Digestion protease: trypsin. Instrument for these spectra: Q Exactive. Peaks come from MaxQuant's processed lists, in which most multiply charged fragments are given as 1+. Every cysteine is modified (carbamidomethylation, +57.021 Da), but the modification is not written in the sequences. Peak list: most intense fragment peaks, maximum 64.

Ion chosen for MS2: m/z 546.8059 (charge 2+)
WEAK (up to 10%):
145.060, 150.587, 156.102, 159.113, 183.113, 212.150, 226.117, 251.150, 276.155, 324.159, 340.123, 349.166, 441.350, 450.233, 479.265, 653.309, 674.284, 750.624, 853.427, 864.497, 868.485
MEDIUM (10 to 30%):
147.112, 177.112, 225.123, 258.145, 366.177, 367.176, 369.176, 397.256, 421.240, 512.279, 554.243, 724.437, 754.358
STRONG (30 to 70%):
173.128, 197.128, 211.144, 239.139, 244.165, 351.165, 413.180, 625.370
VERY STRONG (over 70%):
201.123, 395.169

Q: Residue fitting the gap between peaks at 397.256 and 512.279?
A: Here the gap is 115.023, a match for aspartate (D) with its residue mass of 115.027.

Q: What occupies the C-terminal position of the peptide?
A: The residue is lysine (K).

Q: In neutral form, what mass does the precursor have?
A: 1091.597 Da, from (m/z − 1.00728) × 2.

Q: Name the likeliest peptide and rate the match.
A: (-17.03)-QIGSVLDHLK (99%)

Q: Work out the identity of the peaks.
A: 147.11 = y1 | 197.13 = a2 | 225.12 = b2 | 258.15 = int. IGS | 351.17 = b4-H2O | 366.18 = int. LDH | 369.18 = b4 | 397.26 = y3 | 450.23 = b5-H2O | 512.28 = y4 | 625.37 = y5 | 724.44 = y6 | 868.49 = y8

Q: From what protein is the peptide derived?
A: ATPase morc-1 (morc-1, Q23243), residues 805 to 814.

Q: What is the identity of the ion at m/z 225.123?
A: The ion at m/z 225.123 is b2, corresponding to the first 2 residues (QI), charge 1+.

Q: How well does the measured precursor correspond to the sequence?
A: With a calculated m/z of 546.8060, the error comes to -0.2 ppm.

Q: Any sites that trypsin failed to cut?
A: No missed cleavages.